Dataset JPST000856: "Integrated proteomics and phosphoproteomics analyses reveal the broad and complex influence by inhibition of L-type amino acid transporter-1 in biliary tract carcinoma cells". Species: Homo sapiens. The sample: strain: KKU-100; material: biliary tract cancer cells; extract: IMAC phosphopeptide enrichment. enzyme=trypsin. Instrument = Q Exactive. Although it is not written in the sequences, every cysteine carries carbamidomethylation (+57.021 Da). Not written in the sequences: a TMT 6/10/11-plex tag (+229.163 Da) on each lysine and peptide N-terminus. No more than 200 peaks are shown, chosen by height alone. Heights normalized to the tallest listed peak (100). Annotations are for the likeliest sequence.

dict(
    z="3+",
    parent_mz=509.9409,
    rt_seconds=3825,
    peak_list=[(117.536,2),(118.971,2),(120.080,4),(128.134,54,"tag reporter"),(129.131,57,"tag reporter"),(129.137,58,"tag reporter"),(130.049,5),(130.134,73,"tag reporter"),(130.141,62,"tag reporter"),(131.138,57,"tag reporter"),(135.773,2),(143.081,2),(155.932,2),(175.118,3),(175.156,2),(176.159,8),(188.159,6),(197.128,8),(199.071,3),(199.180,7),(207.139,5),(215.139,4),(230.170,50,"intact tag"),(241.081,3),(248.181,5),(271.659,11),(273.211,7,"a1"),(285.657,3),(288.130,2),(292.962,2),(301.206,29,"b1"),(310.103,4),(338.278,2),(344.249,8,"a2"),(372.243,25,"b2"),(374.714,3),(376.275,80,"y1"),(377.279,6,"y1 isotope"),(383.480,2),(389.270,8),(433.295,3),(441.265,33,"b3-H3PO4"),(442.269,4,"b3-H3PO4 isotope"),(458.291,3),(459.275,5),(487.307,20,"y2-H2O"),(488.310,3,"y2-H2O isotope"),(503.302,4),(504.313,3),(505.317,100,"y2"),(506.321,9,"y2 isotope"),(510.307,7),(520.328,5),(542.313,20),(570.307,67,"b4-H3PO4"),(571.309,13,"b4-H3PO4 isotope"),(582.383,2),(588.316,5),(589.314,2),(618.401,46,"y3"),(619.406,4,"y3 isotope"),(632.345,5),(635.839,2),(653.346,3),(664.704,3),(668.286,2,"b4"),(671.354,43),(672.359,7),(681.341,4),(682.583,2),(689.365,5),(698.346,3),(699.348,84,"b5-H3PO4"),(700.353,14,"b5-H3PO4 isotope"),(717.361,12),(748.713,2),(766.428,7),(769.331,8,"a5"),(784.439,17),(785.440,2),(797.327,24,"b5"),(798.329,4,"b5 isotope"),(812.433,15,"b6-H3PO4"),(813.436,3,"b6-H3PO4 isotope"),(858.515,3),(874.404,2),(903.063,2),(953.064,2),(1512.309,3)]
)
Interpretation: AAS(+79.97)EELLEK (0.99)
PTMs: phosphorylation on S3
Formula: C58[13C]8H113N12[15N]2O24P
Error: +0.6 ppm
Intensity explained: 77%
Protein's organism: Homo sapiens
Precursor neutral mass: 1526.801 Da